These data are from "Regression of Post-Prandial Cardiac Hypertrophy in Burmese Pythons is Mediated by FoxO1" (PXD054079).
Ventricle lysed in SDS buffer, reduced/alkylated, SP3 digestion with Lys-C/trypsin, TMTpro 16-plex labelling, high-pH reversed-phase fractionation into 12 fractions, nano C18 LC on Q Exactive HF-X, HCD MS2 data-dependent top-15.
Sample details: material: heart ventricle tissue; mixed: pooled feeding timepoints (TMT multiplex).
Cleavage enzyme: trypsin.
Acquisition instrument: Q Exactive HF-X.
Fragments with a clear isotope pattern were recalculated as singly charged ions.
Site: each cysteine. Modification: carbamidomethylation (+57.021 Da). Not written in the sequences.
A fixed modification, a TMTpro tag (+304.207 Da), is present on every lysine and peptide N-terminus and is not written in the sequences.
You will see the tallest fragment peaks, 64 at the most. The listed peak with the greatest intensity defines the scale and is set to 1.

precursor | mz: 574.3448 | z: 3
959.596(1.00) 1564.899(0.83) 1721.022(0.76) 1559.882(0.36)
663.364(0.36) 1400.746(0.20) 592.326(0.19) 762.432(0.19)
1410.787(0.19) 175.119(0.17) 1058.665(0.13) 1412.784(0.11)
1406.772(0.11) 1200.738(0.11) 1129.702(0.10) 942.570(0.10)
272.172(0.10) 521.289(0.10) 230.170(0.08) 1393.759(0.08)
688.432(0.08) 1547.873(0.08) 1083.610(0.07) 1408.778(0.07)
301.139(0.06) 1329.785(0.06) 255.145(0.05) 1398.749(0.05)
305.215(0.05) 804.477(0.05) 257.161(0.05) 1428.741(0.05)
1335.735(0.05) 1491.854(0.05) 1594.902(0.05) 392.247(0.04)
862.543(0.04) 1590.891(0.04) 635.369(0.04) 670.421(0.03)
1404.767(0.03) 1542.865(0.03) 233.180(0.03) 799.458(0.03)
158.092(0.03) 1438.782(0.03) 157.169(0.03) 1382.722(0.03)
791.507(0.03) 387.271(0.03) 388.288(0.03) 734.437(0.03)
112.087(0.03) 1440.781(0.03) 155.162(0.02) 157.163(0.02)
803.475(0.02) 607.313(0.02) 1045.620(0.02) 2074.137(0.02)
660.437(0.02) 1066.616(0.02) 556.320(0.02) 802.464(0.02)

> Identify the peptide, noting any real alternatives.
SEAAVPASKPR (99%)

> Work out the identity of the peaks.
| m/z | ion |
|---|---|
| 112.087 | Imm-R-NH3 |
| 158.092 | y1-NH3 |
| 175.119 | y1 |
| 255.145 | y2-NH3 |
| 272.172 | y2 |
| 305.215 | intact tag |
| 392.247 | b1 |
| 521.289 | b2 |
| 592.326 | b3 |
| 635.369 | a4 |
| 663.364 | b4 |
| 688.432 | PASK internal |
| 734.437 | a5 |
| 762.432 | b5 |
| 791.507 | y4 |
| 862.543 | y5 |
| 942.570 | y6-NH3 |
| 959.596 | y6 |
| 1058.665 | y7 |
| 1129.702 | y8 |
| 1200.738 | y9 |
| 1329.785 | y10 |
| 1721.022 | prec |

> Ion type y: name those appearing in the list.
y1, y2, y4, y5, y6, y7, y8, y9 and y10.